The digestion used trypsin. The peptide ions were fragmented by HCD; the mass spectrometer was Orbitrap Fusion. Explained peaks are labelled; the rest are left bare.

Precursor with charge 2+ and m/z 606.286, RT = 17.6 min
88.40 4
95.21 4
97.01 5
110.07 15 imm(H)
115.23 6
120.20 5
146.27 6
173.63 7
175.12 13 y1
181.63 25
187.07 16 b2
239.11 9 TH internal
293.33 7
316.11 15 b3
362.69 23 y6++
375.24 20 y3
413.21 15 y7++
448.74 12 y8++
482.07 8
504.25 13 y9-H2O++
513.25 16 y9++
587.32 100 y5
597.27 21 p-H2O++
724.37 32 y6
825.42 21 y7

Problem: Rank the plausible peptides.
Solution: {"ADEATHPDSIR": "99%"}

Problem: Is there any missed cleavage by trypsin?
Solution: Zero missed sites.